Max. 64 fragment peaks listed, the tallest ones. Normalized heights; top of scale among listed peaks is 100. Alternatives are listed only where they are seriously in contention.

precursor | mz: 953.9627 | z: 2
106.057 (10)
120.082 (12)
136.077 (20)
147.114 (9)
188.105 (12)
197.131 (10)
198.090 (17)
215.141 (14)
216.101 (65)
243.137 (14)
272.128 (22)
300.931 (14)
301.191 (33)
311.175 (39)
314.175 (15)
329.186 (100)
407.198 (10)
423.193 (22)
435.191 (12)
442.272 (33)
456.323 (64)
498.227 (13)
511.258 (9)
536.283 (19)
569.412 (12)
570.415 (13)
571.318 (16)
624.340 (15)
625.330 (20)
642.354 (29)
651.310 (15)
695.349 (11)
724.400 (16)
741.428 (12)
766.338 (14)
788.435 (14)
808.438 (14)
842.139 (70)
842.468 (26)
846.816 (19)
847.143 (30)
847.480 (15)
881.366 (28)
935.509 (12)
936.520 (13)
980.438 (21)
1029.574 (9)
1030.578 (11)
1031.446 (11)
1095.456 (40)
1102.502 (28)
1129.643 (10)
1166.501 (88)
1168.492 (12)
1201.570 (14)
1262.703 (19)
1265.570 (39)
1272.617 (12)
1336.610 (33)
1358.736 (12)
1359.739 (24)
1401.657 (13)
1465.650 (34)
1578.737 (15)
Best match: NTLIEAVADVDDDLM[Oxidation]EK
Estimated confidence: firm
Calculated monoisotopic mass: 1905.8877 Da
Precursor mass error: +12.1 ppm
Bond coverage: 14 of 16
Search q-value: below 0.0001
Precursor neutral mass: 1905.911 Da
Residues whose order the peaks leave open: N1-T2, M15-E16
Peak assignments: 329.19 -> b3, 1166.50 -> y10, 216.10 -> b2, 1095.46 -> y9, 1265.57 -> y11, 311.18 -> b3-H2O, 1465.65 -> y13, 1336.61 -> y12, 301.19 -> a3, 442.27 -> b4, 642.35 -> b6, 881.37 -> y7, 1102.50 -> y10-CH4SO, 423.19 -> y3, 980.44 -> y8, 625.33 -> b6-NH3, 536.28 -> y4, 198.09 -> b2-H2O, 571.32 -> b5, 724.40 -> b7-NH3, 651.31 -> y5, 624.34 -> b6-H2O, 314.18 -> internal IEA, 1578.74 -> y14, 766.34 -> y6, 215.14 -> internal TL, 243.14 -> internal IE, 1201.57 -> y11-CH4SO, 1401.66 -> y13-CH4SO, 1272.62 -> y12-CH4SO, 188.11 -> a2, 741.43 -> b7, 197.13 -> internal TL-H2O, 147.11 -> y1
Probable co-eluting peptide: EAAYITEVNALIDDQIK (2+, m/z 953.51): 272.13 -> b3, 435.19 -> b4, 1029.57 -> y9, 1358.74 -> y12

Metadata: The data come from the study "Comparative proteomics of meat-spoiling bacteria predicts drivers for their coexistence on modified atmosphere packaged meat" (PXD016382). Sample conditions: material: bacterial cells; medium: meat simulation medium; time: exponential growth phase. Enzyme used for proteolysis: trypsin. Acquisition details: instrument Q Exactive HF-X, fragmentation HCD.